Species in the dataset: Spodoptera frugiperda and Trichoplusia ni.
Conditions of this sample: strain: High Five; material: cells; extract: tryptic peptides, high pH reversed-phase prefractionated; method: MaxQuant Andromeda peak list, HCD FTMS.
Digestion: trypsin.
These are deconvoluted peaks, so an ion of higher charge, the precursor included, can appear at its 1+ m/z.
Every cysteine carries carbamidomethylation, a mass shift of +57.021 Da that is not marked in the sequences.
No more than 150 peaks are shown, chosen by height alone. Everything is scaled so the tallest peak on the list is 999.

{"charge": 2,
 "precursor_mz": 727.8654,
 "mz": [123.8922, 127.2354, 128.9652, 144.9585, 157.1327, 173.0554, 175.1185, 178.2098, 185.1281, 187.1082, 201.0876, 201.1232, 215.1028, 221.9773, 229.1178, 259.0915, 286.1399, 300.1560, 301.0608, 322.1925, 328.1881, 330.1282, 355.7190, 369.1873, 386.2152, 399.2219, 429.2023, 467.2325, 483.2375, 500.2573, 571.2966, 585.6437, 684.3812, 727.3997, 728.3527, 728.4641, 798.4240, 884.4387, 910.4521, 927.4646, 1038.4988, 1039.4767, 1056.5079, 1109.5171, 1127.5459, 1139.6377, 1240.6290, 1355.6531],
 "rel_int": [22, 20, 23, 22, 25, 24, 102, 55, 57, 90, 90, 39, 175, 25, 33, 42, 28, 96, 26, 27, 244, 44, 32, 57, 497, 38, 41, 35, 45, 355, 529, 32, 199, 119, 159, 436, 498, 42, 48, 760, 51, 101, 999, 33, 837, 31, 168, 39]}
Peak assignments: 175.1185 [y1]; 386.2152 [y3]; 500.2573 [y4]; 571.2966 [y5]; 684.3812 [y6]; 798.4240 [y7]; 927.4646 [y8]; 1056.5079 [y9]; 1127.5459 [y10]; 1240.6290 [y11]; 1355.6531 [y12]; 215.1028 [b2]; 328.1881 [b3]; 399.2219 [b4]; 884.4387 [b8]; 369.1873 [y3-NH3]; 483.2375 [y4-NH3]; 1038.4988 [y9-H2O]; 1039.4767 [y9-NH3]; 187.1082 [a2]; 157.1327 [internal-LA-CO]; 185.1281 [internal-LA]; 201.0876 [internal-AE]; 201.1232 [internal-DL-CO]; 229.1178 [internal-DL]; 259.0915 [internal-EE]; 300.1560 [internal-DLA]; 330.1282 [internal-AEE]
Top candidate: VDLAEENLANPNR
Reliability: 0.99
Precursor mass error: +0.1 ppm
Explained intensity: 83%
Bond coverage: 11 of 12
Order taken from the database: P11-N12